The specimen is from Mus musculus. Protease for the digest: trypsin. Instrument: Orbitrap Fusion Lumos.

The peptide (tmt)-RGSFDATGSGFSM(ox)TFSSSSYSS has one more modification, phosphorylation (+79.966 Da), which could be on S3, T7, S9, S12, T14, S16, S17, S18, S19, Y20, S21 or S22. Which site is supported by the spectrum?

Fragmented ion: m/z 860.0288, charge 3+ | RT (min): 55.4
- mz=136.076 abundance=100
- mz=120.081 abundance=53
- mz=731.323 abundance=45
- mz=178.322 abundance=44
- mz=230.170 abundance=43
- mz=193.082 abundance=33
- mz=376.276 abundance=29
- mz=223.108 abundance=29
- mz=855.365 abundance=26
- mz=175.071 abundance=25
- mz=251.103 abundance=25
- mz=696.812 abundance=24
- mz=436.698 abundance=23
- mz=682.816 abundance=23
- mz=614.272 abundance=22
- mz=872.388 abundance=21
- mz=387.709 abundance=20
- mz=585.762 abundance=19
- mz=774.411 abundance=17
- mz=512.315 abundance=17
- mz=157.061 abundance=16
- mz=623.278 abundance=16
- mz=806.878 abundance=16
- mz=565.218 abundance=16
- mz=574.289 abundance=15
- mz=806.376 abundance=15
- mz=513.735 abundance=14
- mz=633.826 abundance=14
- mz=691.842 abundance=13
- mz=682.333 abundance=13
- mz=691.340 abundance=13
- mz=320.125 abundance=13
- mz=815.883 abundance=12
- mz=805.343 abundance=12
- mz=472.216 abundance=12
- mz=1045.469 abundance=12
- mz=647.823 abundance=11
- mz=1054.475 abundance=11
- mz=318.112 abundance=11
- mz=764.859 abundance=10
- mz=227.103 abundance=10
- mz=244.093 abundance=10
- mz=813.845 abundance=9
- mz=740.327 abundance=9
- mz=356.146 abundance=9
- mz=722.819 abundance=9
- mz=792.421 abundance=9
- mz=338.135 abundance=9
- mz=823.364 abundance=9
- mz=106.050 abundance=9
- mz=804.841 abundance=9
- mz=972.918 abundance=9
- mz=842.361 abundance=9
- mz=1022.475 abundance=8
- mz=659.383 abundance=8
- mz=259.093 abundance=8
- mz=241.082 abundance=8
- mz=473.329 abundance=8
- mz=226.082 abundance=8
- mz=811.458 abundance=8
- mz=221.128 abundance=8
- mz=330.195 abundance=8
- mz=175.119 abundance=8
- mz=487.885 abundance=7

The evidence from b5++ at 436.698, b6++ at 472.216 and b5 at 872.388 fits S3 and not T7. The observation of b5++ at 436.698, b6++ at 472.216 and b5 at 872.388 is consistent with S3 and inconsistent with S9. Agreement with b5++ at 436.698, b11++ at 696.812 and b5 at 872.388 is found for S3 but not for S12. The peptide is (tmt)-RGS(ph)FDATGSGFSM(ox)TFSSSSYSS; the site is S3.

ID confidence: firm
Ion assignments: [(106.050, "y1"), (193.082, "y2"), (356.146, "y3"), (872.388, "b5"), (436.698, "b5++"), (472.216, "b6++"), (623.278, "b10++"), (696.812, "b11++"), (740.327, "b12++"), (813.845, "b13++"), (175.071, "y2-H2O"), (338.135, "y3-H2O"), (512.315, "b3-H3PO4"), (659.383, "b4-H3PO4"), (330.195, "b4-H3PO4++"), (774.411, "b5-H3PO4"), (855.365, "b5-NH3"), (387.709, "b5-H3PO4++"), (513.735, "b7-H2O++"), (585.762, "b9-H2O++"), (574.289, "b10-H3PO4++"), (614.272, "b10-H2O++"), (647.823, "b11-H3PO4++"), (691.340, "b12-H3PO4++"), (731.323, "b12-H2O++"), (764.859, "b13-H3PO4++"), (804.841, "b13-H2O++"), (223.108, "int. SY-CO"), (251.103, "int. SY"), (120.081, "imm F"), (136.076, "imm Y"), (230.170, "whole tag"), (691.842, "b12-H3PO4++ isotope"), (805.343, "b13-H2O++ isotope")]